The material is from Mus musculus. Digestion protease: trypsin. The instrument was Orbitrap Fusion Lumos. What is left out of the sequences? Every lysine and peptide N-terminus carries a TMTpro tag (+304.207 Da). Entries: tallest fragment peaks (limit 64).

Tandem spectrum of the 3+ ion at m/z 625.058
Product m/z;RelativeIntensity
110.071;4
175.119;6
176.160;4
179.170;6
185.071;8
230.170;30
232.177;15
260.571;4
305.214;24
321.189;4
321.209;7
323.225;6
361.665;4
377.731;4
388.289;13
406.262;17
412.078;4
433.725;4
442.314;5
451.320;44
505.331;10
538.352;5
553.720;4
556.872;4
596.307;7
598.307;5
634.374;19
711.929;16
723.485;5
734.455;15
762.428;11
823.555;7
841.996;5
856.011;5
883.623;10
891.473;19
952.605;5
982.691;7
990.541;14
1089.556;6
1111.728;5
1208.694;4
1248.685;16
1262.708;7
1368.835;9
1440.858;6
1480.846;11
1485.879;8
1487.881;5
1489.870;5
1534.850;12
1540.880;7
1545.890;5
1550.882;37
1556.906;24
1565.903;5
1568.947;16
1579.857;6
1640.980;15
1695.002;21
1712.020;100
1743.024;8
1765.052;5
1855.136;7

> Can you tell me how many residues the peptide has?
Residues: 8.

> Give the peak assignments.
451.320 = y1 +K, 883.623 = y2 +K, 442.314 = y2 2+, 982.691 = y3 +V, 1111.728 = y4 +E, 1368.835 = y6 +EQ, 734.455 = y7 2+ +V, 406.262 = b1 +T, 505.331 = b2 +V, 634.374 = b3 +E, 762.428 = b4 +Q, 891.473 = b5 +E, 990.541 = b6 +V, 711.929 = b7 2+ +K, 305.214 = cleaved tag

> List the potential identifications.
TVEQEVKK
Assignment confidence: near certain, 99%